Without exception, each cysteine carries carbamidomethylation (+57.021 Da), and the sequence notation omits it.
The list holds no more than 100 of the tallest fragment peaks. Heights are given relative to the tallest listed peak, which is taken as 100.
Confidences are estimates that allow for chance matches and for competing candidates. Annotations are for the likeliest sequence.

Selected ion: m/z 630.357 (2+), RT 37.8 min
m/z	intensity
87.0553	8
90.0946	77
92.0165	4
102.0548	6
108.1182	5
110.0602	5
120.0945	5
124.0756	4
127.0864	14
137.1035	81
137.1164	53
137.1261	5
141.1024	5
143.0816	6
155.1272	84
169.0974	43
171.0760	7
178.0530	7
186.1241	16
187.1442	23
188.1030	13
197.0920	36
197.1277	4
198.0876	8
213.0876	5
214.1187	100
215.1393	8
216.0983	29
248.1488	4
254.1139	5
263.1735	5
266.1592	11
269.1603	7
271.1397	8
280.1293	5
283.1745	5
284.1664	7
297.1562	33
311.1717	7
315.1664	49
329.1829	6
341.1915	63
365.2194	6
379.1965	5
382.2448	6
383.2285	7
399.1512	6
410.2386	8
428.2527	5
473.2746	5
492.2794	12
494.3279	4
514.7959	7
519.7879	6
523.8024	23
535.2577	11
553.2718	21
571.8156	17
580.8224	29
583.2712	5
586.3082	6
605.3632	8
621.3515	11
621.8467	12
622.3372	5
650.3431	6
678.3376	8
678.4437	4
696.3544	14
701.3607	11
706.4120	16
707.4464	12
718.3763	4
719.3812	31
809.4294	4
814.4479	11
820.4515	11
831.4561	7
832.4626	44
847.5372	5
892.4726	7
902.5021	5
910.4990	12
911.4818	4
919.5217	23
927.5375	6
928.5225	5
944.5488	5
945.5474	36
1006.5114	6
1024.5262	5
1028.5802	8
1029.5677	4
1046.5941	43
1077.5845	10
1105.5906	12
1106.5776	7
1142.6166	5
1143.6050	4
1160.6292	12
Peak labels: 155.1272 (y1), 284.1664 (y2), 341.1915 (y3), 553.2718 (y5), 719.3812 (y6), 832.4626 (y7), 945.5474 (y8), 473.2746 (y8++), 1046.5941 (y9), 523.8024 (y9++), 1160.6292 (y10), 580.8224 (y10++), 214.1187 (b2), 315.1664 (b3), 428.2527 (b4), 707.4464 (b6), 919.5217 (b8), 1105.5906 (b10), 137.1164 (y1-H2O), 266.1592 (y2-H2O), 535.2577 (y5-H2O), 701.3607 (y6-H2O), 814.4479 (y7-H2O), 927.5375 (y8-H2O), 928.5225 (y8-NH3), 1028.5802 (y9-H2O), 1029.5677 (y9-NH3), 514.7959 (y9-H2O++), 1142.6166 (y10-H2O), 1143.6050 (y10-NH3), 571.8156 (y10-H2O++), 197.0920 (b2-NH3), 297.1562 (b3-H2O), 410.2386 (b4-H2O), 902.5021 (b8-NH3), 186.1241 (a2), 621.3515 (prec-H2O++), 621.8467 (prec-NH3++), 187.1442 (int(TL-CO)), 188.1030 (int(NT-CO)), 197.1277 (int(TL-H2O)), 198.0876 (int(NT-H2O)), 213.0876 (int(PD)), 215.1393 (int(TL)), 216.0983 (int(NT)), 311.1717 (int(NTL-H2O)), 329.1829 (int(NTL)), 379.1965 (int(R[Label:13C(6)15N(4)]PD)), 399.1512 (int(PDGE)), 492.2794 (int(IR[Label:13C(6)15N(4)]PD)), 87.0553 (Imm-N), 102.0548 (Imm-E)
Shortlist:
#1 VNTLIR[Label:13C(6)15N(4)]PDGEK[Label:13C(6)15N(2)] - 0.99
PTMs: a heavy SILAC label on R6 and a heavy SILAC label on K11 | Chemical formula: C41[13C]12H92N10[15N]6O18 | Theoretical neutral mass: 1258.7000 Da | Explained intensity: 67% | Bonds covered: 9 of 10 | Measured neutral mass: 1258.699 Da

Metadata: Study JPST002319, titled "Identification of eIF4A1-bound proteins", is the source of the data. Material from Homo sapiens was analysed. Experimental condition: strain: HEK293; material: cells; extract: streptavidin pulldown; silac mix: light naive cells vs heavy SBP-tagged eIF4A1-expressing cells. Digestion enzyme: trypsin. Instrument used: Q Exactive.